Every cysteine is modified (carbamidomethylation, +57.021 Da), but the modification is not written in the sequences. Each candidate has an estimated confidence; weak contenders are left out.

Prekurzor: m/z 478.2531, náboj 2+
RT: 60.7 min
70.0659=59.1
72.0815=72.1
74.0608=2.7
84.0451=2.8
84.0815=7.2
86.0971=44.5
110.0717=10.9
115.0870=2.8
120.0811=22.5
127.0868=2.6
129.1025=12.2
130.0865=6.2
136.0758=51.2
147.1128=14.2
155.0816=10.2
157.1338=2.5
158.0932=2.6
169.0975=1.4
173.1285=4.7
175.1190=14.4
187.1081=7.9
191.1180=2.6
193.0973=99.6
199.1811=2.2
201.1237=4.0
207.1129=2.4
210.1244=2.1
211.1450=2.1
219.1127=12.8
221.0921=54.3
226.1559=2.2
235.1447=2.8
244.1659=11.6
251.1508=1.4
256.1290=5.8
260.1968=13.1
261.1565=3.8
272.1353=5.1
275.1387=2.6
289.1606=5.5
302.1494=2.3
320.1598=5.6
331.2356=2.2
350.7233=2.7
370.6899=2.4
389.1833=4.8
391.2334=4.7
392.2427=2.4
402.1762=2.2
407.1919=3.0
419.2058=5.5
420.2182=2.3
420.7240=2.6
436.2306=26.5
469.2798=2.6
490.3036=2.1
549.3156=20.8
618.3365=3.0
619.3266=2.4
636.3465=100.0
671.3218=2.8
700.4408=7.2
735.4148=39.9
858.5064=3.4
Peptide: GYVSIFNR [0.99]
Chemical formula: C44H66N12O12
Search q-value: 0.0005
Neutral mass: 954.492 Da
Explained peaks: y5 (636.3465), a2 (193.0973), V immonium (72.0815), b2 (221.0921), Y immonium (136.0758), L/I immonium (86.0971), y6 (735.4148), y3 (436.2306), F immonium (120.0811), y4 (549.3156), y1 (175.1190), internal VS (187.1081), b3 (320.1598), y2 (289.1606), y3-17 (419.2058), y2-17 (272.1353), b4-18 (389.1833), internal SI-28 (173.1285), internal SI (201.1237), b4 (407.1919), y5-18 (618.3365), y1-17 (158.0932), b3-18 (302.1494), internal VS-18 (169.0975)

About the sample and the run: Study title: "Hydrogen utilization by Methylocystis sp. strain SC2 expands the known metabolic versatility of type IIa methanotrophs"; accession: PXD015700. Source organism: Methylocystis hydrogenophila. Recorded for this sample: strain: SC2; material: cells. Enzymatic digestion was performed using trypsin. Measurements were performed with Q Exactive as the instrument.